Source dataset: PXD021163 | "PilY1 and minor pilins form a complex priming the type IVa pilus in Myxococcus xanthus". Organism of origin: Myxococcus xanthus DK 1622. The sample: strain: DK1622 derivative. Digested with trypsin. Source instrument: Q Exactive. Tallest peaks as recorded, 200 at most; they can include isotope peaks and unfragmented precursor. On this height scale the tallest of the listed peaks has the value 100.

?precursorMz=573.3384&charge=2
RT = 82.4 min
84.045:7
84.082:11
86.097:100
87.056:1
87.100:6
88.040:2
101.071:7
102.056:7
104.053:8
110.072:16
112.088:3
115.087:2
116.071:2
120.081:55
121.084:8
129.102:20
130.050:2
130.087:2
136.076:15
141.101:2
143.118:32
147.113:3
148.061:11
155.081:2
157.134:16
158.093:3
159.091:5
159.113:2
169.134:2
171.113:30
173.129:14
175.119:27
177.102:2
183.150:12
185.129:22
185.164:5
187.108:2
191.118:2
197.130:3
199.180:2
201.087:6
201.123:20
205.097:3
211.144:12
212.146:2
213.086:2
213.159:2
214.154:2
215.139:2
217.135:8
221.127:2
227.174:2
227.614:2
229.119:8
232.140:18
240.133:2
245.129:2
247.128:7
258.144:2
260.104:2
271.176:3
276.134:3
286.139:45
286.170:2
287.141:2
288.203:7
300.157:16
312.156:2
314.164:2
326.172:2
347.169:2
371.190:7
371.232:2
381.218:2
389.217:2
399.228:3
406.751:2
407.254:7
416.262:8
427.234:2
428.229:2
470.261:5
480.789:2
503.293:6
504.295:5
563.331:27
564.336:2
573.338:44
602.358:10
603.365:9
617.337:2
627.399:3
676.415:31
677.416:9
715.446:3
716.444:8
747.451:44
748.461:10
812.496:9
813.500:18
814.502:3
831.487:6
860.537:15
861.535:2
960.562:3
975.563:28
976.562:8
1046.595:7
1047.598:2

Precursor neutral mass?
1144.662 Da, calculated as (m/z − 1.00728) × 2.

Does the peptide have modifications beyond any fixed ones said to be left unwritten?
No reportable modification.

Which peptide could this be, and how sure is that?
VADLAIFQLR
Reliability: 0.99

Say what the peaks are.
84.045 immonium Q-NH3, 86.097 immonium L/I, 87.100 immonium L/I isotope, 88.040 immonium D, 101.071 immonium Q, 112.088 immonium R-NH3, 120.081 immonium F, 121.084 immonium F isotope, 143.118 a2, 158.093 y1-NH3, 171.113 b2, 175.119 y1, 201.123 int DL-CO, 229.119 int DL, 258.144 a3, 271.176 y2-NH3, 276.134 int FQ, 286.139 b3, 287.141 b3 isotope, 288.203 y2, 300.157 int ADL, 371.190 int ADLA, 371.232 a4, 389.217 int IFQ, 399.228 b4, 416.262 y3, 470.261 b5, 563.331 y4, 564.336 y4 isotope, 573.338 parent++, 676.415 y5, 677.416 y5 isotope, 747.451 y6, 748.461 y6 isotope, 860.537 y7, 861.535 y7 isotope, 975.563 y8, 976.562 y8 isotope, 1046.595 y9, 1047.598 y9 isotope
Apparently also in the isolation window: ALFPLVSAAVR/2 at m/z 572.35, with 185.129 b2, 503.293 y5, 602.358 y6, 715.446 y7, 812.496 y8